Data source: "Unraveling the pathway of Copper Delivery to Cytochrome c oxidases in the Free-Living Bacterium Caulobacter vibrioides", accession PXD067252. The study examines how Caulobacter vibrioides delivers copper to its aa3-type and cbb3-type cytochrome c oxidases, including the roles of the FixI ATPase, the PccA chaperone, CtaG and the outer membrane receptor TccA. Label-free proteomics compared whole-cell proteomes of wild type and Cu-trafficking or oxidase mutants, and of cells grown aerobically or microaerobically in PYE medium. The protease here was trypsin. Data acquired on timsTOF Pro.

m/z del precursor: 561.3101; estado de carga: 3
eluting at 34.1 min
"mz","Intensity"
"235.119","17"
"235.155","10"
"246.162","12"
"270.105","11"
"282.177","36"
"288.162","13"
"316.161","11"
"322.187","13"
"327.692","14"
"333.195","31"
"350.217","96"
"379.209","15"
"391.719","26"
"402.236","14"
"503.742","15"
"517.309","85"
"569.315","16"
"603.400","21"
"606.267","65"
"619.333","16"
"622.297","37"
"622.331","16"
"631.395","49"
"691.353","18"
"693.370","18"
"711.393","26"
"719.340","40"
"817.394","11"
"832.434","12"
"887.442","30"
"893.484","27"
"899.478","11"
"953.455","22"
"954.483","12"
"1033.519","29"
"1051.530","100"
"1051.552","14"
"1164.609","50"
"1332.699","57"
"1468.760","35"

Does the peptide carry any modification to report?
No modification to report.

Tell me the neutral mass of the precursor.
From (m/z − 1.00728) × 3 we get 1680.908 Da.

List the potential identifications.
VLHPALPGDAGHAIWK
Confidence: 99%
Not ruled out: none

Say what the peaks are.
1051.530 y10+, 350.217 b3+, 517.309 y4+, 1332.699 y13+, 1164.609 y11+, 631.395 b6+, 333.195 y2+, 1033.519 y10-H2O+, 711.393 y6+, 391.719 y7++, 603.400 a6+, 235.119 int HP, 379.209 int GHAI, 327.692 y5++, 322.187 int HAI, 954.483 y9+, 316.161 y2-NH3+